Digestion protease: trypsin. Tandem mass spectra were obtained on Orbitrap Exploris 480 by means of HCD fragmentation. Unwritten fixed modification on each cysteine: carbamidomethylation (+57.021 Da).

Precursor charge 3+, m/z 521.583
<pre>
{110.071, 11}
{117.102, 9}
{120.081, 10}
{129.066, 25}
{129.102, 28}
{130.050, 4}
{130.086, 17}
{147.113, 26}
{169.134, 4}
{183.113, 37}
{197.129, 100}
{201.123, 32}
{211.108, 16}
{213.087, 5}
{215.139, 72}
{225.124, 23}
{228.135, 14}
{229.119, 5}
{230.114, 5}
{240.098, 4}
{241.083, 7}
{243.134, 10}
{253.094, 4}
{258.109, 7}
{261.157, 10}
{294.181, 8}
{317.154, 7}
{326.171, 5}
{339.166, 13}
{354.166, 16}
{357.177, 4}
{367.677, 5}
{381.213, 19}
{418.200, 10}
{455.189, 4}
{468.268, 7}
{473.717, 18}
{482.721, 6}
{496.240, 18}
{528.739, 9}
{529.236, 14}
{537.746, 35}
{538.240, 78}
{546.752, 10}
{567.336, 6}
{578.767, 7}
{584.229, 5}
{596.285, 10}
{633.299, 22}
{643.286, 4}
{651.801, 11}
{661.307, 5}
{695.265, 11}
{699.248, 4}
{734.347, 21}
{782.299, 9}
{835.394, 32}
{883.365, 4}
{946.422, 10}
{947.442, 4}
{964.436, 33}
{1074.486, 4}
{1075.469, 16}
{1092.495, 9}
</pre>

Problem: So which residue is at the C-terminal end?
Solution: Lysine [K].

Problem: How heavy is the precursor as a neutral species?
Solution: Taking the proton mass 1.00728 off the m/z and then multiplying by 3 gives 1561.727 Da.

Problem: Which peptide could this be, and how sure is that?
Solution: EIEVQETTHDSFK [0.99]

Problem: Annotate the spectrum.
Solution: 110.071 -> imm(H) | 120.081 -> imm(F) | 129.102 -> y1-H2O | 130.086 -> y1-NH3 | 147.113 -> y1 | 201.123 -> EV-CO internal | 211.108 -> EV-H2O internal | 215.139 -> a2 | 225.124 -> b2-H2O | 228.135 -> VQ internal | 229.119 -> EV internal | 230.114 -> QE-CO internal | 240.098 -> QE-H2O internal | 243.134 -> b2 | 253.094 -> HD internal | 258.109 -> QE internal | 294.181 -> y2 | 317.154 -> y5(2+) | 339.166 -> EVQ-H2O internal | 354.166 -> b3-H2O | 357.177 -> EVQ internal | 367.677 -> y6(2+) | 381.213 -> y3 | 418.200 -> y7(2+) | 455.189 -> TTHD internal | 473.717 -> y8-H2O(2+) | 482.721 -> y8(2+) | 496.240 -> y4 | 537.746 -> y9-H2O(2+) | 538.240 -> y9-NH3(2+) | 546.752 -> y9(2+) | 596.285 -> y10(2+) | 633.299 -> y5 | 651.801 -> y11-H2O(2+) | 734.347 -> y6 | 835.394 -> y7 | 946.422 -> y8-H2O | 964.436 -> y8 | 1074.486 -> y9-H2O | 1075.469 -> y9-NH3 | 1092.495 -> y9

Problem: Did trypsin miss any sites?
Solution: It has none.